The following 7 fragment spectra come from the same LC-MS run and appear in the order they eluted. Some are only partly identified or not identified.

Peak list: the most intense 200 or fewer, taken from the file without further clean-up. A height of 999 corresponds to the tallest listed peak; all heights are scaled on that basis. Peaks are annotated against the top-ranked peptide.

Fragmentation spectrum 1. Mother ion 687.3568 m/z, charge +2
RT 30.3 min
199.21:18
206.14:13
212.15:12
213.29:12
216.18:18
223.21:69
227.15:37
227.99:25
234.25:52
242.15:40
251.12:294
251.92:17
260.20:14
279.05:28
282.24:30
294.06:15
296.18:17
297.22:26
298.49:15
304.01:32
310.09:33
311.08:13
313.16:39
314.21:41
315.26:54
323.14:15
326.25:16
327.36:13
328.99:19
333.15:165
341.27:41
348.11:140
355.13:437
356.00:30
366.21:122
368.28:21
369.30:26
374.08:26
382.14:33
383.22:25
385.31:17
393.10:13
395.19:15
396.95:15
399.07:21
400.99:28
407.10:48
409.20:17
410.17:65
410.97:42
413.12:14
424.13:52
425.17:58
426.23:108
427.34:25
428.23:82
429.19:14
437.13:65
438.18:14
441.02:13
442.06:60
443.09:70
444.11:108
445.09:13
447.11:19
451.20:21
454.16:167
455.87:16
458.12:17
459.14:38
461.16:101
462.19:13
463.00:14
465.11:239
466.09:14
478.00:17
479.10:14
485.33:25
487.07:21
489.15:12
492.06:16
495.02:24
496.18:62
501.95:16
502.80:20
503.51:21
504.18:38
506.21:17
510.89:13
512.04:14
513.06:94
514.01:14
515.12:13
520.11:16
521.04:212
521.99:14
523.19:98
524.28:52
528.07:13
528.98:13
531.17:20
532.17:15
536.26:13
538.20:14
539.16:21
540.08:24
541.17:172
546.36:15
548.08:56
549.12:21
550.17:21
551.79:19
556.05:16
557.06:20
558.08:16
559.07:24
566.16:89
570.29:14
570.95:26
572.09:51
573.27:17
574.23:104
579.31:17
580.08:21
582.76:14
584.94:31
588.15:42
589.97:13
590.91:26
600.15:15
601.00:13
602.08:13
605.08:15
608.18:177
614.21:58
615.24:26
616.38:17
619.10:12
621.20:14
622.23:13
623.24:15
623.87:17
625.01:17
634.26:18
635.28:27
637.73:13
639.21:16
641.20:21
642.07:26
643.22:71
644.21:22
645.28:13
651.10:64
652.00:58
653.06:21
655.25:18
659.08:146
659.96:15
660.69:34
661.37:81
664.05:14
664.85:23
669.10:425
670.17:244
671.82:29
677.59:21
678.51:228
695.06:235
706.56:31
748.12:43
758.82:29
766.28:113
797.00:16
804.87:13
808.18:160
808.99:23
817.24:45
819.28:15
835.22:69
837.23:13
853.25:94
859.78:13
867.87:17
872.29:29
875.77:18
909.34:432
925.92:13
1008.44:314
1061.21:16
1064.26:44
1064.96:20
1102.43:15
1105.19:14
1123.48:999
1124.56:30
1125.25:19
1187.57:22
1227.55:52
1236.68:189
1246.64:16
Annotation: nothing assigned
Candidate: unknown

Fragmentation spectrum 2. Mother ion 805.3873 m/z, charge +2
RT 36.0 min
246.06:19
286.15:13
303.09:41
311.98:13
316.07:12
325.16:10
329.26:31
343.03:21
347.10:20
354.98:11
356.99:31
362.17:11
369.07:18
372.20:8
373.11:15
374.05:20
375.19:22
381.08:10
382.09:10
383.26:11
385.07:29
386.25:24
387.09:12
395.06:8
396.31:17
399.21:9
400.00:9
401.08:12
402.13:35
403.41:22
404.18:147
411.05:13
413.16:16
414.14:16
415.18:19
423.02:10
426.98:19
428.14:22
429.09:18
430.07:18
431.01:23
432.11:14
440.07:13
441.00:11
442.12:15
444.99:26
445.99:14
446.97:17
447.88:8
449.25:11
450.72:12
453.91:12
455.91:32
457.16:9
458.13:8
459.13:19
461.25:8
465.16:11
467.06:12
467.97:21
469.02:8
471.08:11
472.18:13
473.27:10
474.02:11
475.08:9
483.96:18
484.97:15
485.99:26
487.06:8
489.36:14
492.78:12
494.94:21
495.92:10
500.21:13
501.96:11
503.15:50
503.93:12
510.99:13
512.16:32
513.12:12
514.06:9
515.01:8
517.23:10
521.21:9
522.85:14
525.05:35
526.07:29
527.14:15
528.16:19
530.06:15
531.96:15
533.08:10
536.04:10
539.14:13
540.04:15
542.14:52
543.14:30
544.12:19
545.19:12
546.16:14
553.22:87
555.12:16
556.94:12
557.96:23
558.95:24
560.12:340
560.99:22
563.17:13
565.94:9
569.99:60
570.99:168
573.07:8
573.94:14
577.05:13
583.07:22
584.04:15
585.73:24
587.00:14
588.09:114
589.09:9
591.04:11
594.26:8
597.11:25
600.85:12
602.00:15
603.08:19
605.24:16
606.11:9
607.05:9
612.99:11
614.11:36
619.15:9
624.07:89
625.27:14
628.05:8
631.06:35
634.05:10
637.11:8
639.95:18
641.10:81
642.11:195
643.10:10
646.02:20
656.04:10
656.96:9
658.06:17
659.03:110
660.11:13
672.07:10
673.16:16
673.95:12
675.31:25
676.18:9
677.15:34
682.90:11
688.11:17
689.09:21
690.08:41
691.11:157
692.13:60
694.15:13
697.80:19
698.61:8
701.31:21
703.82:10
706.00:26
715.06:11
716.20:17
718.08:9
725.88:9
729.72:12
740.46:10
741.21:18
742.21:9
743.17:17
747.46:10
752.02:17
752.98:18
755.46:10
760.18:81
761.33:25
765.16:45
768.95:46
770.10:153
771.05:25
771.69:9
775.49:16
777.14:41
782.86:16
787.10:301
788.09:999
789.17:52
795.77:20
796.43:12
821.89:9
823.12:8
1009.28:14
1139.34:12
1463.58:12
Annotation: nothing assigned
Candidate: no confident match

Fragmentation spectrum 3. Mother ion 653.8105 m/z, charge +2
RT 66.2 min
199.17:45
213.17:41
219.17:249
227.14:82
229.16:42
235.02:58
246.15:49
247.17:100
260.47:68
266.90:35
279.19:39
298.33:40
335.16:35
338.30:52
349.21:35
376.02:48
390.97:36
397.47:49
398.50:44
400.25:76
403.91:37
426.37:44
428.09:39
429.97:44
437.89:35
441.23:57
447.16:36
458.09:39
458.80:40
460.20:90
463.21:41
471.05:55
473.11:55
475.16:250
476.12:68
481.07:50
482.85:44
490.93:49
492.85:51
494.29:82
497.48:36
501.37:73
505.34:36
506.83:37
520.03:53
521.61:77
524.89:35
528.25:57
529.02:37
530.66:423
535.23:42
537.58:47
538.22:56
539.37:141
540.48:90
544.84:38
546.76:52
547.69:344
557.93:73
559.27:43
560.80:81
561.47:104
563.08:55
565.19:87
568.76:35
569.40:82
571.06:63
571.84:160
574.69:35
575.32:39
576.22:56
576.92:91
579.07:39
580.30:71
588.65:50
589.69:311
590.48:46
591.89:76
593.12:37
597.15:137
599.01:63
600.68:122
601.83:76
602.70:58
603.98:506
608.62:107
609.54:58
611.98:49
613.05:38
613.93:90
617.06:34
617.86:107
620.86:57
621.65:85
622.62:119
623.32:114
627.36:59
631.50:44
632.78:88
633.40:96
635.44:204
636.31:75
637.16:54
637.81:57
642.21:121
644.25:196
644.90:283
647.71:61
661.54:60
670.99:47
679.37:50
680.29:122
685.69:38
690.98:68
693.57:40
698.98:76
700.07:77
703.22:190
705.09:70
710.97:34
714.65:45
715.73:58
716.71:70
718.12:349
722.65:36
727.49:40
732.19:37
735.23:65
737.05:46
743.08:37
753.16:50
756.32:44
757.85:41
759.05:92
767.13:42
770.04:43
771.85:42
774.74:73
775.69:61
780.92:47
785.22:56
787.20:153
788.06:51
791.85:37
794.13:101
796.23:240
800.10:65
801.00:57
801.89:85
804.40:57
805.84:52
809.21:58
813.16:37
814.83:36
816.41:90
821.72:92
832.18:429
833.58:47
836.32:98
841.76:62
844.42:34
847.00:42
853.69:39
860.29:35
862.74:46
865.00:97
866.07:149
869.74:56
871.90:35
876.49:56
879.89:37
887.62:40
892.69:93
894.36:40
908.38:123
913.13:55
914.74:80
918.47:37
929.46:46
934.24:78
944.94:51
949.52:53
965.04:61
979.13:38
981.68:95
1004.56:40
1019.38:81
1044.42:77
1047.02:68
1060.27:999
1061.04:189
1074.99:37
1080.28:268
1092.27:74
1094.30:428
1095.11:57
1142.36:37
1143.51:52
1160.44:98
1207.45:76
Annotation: nothing assigned
Candidate: none found

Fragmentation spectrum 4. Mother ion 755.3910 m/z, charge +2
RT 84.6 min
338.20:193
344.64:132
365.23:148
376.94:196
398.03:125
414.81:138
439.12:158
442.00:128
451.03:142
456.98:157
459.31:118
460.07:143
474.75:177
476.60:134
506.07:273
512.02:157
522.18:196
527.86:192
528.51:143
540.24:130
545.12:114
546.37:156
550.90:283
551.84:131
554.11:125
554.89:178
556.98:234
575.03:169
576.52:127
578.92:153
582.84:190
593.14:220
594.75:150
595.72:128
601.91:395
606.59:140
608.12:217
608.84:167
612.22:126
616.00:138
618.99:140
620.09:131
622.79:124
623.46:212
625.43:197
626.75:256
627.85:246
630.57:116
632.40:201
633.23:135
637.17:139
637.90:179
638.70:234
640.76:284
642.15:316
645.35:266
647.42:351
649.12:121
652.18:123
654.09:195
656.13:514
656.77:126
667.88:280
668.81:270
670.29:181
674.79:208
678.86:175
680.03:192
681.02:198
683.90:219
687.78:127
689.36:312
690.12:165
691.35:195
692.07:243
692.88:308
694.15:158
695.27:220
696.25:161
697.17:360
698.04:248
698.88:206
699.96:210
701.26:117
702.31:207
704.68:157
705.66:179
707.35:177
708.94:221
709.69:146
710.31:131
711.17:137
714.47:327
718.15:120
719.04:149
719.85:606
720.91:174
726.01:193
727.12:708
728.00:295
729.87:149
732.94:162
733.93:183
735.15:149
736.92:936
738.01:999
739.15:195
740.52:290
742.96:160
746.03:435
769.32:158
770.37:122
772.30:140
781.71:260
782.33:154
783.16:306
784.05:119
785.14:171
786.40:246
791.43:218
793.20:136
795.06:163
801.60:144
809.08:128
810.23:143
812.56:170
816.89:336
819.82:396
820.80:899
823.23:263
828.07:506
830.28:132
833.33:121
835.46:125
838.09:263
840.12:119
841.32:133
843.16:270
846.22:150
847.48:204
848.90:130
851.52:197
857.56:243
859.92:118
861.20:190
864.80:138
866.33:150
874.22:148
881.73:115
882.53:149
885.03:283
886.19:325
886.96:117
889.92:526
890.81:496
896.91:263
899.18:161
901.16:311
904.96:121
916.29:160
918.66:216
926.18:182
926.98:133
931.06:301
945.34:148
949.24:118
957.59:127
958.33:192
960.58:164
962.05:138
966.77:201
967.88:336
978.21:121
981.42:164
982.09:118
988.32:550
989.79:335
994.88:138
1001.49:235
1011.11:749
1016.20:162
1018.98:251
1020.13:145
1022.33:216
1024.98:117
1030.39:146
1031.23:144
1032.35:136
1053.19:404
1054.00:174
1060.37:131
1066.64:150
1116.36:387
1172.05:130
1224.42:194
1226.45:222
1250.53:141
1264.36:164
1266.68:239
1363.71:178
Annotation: nothing assigned
Candidate: unknown

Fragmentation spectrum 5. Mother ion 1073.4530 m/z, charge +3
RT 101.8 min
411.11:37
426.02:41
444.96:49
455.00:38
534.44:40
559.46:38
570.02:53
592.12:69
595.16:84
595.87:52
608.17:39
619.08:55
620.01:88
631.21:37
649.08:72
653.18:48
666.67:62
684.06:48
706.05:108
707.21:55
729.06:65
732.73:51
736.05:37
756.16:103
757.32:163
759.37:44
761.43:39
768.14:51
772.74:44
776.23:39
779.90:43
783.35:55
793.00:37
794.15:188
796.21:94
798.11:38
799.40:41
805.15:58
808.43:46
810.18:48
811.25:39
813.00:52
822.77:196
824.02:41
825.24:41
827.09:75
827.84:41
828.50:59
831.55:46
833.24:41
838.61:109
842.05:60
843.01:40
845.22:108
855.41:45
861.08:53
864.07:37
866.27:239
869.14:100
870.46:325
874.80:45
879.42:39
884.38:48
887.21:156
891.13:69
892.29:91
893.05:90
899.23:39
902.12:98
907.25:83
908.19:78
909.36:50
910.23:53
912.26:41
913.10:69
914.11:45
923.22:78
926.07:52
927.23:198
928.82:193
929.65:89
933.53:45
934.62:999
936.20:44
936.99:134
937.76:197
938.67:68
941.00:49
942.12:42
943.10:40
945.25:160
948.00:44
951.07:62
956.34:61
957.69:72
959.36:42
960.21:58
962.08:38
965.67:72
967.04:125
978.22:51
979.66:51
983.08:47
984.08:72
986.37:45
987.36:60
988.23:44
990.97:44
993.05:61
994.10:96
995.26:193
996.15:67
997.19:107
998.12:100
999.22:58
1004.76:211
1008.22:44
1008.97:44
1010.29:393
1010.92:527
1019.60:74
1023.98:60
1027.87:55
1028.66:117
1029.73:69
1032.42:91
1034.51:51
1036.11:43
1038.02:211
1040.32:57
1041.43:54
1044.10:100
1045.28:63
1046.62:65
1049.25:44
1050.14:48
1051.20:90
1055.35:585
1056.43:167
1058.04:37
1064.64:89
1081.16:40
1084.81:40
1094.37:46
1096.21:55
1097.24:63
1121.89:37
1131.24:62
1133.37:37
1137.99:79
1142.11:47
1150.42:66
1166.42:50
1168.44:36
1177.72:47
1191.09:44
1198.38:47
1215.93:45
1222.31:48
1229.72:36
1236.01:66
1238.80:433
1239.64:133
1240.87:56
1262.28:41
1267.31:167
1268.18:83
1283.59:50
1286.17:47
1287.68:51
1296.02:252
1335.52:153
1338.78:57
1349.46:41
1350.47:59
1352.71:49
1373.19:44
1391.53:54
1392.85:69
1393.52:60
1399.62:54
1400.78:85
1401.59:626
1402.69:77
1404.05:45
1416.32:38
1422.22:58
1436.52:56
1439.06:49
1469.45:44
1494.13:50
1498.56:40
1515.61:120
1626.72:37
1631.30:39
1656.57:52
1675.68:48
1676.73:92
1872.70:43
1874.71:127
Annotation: 934.62 y26^3 | 1401.59 y26^2 | 1010.92 y27^3 | 1238.80 y22^2 | 1296.02 y24^2 | 866.27 y16^2 | 822.77 y15^2 | 794.15 y21^3 or y14^2 | 1267.31 b11-18 or y23^2 | 1515.61 y27^2 | 902.12 y17^2 | 595.16 y5 | 783.35 y7
Candidate: STC(nem)PNGGPSMC(nem)MASGPGQDMFESTHIIGR [90%]

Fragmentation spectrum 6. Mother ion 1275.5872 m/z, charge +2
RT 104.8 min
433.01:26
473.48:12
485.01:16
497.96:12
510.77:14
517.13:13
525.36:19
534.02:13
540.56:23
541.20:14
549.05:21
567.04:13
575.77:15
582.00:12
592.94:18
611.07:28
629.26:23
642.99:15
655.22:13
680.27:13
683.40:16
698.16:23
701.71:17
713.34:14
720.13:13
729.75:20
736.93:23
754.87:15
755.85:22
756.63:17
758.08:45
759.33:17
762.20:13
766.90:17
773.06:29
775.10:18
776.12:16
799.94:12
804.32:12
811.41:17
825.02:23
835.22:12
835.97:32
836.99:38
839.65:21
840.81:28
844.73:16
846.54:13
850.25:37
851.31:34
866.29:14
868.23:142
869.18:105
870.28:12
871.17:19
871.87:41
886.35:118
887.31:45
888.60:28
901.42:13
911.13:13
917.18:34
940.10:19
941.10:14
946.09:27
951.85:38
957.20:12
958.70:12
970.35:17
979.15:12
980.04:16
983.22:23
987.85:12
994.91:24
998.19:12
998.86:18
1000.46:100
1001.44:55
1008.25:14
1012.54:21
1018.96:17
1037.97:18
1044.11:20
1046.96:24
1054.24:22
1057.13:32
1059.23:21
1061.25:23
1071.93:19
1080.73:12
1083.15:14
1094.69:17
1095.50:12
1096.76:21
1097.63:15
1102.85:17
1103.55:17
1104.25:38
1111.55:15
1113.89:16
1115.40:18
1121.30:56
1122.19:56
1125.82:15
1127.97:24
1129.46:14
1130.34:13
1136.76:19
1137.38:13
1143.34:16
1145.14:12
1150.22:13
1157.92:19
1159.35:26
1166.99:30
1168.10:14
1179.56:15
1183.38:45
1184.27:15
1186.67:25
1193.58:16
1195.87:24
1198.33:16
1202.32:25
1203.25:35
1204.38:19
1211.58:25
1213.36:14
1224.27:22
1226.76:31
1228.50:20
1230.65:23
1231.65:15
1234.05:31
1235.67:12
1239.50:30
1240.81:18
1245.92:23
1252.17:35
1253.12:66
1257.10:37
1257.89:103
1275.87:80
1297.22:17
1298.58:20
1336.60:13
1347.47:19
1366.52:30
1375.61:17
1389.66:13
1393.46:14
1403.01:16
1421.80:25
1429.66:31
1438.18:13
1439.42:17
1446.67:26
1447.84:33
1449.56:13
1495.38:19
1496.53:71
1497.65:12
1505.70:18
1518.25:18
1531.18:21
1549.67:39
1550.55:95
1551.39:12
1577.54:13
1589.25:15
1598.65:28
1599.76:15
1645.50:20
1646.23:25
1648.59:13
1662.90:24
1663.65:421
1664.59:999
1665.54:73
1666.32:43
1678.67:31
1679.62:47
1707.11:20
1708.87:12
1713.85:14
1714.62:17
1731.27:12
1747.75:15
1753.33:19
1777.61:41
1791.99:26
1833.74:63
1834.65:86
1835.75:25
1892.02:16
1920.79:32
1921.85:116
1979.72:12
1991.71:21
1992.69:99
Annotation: nothing assigned
Candidate: no confident match

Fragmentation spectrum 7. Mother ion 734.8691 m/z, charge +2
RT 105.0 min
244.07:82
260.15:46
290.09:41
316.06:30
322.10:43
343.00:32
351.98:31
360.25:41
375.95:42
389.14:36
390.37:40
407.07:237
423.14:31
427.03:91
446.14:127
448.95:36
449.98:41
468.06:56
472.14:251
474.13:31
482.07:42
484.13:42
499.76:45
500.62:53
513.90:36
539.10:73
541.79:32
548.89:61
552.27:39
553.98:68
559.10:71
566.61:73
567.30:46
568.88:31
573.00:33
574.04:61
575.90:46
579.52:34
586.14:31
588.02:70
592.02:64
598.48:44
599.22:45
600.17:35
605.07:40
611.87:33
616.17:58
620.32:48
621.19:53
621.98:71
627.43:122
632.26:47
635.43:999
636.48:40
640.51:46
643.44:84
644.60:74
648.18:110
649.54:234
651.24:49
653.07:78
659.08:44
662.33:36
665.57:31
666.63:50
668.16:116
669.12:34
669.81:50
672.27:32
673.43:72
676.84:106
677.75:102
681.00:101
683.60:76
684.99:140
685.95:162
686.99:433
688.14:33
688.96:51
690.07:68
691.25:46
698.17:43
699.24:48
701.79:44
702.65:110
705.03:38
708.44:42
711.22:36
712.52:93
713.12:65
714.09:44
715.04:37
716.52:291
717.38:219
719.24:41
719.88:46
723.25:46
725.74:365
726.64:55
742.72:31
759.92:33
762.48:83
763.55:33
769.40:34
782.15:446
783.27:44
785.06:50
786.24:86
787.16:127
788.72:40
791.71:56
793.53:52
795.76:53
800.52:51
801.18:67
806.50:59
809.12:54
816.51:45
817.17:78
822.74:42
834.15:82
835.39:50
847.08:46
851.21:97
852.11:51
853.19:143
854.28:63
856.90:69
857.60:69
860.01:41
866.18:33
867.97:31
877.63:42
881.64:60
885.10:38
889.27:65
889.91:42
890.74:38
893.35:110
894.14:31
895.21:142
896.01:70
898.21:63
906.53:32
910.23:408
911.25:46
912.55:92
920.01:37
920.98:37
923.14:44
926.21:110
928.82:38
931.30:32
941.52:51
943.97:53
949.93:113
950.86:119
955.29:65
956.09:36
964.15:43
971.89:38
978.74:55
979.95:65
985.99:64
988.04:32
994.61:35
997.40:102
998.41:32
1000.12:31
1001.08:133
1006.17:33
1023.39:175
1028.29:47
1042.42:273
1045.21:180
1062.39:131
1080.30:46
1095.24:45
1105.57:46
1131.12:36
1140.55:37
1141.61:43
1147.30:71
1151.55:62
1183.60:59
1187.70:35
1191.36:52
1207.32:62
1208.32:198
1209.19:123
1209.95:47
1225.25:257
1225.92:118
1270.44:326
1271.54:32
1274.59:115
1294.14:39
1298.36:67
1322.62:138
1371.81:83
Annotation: 635.43 y5 | 782.15 y6 | 686.99 b6 | 910.23 y8 | 725.74 precursor-18^2 | 472.14 y4 | 1023.39 y9 | 853.19 y7 | 446.14 b3 | 893.35 y8-17 | 997.40 b8 | 427.03 y7^2 | 834.15 b7 | 559.10 b4 | 854.28 y7 13C | 1207.32 b10 | 616.17 b5 | 911.25 y8 13C | 783.27 y6 13C | 636.48 y5 13C | 688.14 b6 13C | 998.41 b8 13C
Candidate: WMQLGAFYPLSR [70%]

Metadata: Proteins were digested with trypsin. Fragmentation by CID; spectra measured on Orbitrap Fusion Lumos. Expect fragment mass errors of up to 0.5 m/z.